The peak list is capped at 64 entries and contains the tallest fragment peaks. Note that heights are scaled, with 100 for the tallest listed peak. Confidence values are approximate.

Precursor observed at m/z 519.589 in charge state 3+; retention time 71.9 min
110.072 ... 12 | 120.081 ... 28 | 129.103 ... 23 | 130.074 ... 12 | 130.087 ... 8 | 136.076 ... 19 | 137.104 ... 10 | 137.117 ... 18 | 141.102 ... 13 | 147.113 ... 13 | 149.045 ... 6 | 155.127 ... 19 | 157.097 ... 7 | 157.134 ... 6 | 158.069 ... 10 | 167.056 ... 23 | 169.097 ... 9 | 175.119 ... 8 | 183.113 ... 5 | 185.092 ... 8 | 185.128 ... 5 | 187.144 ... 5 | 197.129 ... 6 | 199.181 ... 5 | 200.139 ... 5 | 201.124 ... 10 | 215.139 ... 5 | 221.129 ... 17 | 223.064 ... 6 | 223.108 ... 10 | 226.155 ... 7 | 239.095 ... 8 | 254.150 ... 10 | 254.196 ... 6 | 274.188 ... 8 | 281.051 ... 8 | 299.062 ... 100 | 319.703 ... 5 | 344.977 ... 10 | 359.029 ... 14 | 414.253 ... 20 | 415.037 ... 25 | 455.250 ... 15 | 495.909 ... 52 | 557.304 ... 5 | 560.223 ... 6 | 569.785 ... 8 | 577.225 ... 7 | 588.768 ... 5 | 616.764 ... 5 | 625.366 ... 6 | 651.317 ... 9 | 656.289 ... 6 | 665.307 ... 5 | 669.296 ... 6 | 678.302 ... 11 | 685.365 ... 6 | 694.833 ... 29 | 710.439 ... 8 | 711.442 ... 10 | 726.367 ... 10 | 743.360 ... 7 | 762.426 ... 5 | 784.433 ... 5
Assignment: APSYNDFHEELVK[Label:13C(6)15N(2)] (confident)
PTMs: a heavy SILAC label on K13
Elemental formula: C64[13C]6H101N15[15N]2O23
Bond coverage: 9 of 12
Protein match: Asparagine synthetase [glutamine-hydrolyzing] (AsnS, Q7KTW9)
Position in protein: 369-381
Species: Drosophila melanogaster
Fragment matches:
110.072 ... 12 [H immonium] | 120.081 ... 28 [F immonium] | 129.103 ... 23 [?] | 130.074 ... 12 [?] | 130.087 ... 8 [?] | 136.076 ... 19 [Y immonium] | 137.104 ... 10 [?] | 137.117 ... 18 [y1-H2O+] | 141.102 ... 13 [a2+] | 147.113 ... 13 [?] | 149.045 ... 6 [?] | 155.127 ... 19 [y1+] | 157.097 ... 7 [?] | 157.134 ... 6 [?] | 158.069 ... 10 [?] | 167.056 ... 23 [?] | 169.097 ... 9 [b2+] | 175.119 ... 8 [?] | 183.113 ... 5 [?] | 185.092 ... 8 [?] | 185.128 ... 5 [?] | 187.144 ... 5 [?] | 197.129 ... 6 [?] | 199.181 ... 5 [?] | 200.139 ... 5 [?] | 201.124 ... 10 [?] | 215.139 ... 5 [?] | 221.129 ... 17 [?] | 223.064 ... 6 [?] | 223.108 ... 10 [?] | 226.155 ... 7 [?] | 239.095 ... 8 [?] | 254.150 ... 10 [?] | 254.196 ... 6 [y2+] | 274.188 ... 8 [?] | 281.051 ... 8 [?] | 299.062 ... 100 [?] | 319.703 ... 5 [?] | 344.977 ... 10 [?] | 359.029 ... 14 [?] | 414.253 ... 20 [?] | 415.037 ... 25 [?] | 455.250 ... 15 [y7++] | 495.909 ... 52 [y12+++] | 557.304 ... 5 [?] | 560.223 ... 6 [?] | 569.785 ... 8 [y9++] | 577.225 ... 7 [int PSYND] | 588.768 ... 5 [?] | 616.764 ... 5 [?] | 625.366 ... 6 [y5+] | 651.317 ... 9 [y10++] | 656.289 ... 6 [?] | 665.307 ... 5 [?] | 669.296 ... 6 [?] | 678.302 ... 11 [?] | 685.365 ... 6 [?] | 694.833 ... 29 [y11++] | 710.439 ... 8 [?] | 711.442 ... 10 [?] | 726.367 ... 10 [?] | 743.360 ... 7 [y12++] | 762.426 ... 5 [y6+] | 784.433 ... 5 [?]

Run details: Organism(s): Drosophila melanogaster. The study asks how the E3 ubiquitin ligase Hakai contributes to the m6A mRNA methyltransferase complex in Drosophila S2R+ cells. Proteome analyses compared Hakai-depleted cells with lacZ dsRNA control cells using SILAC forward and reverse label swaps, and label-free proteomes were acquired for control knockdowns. Digestion of the proteins employed trypsin. Acquisition details: instrument Q Exactive Plus, fragmentation HCD.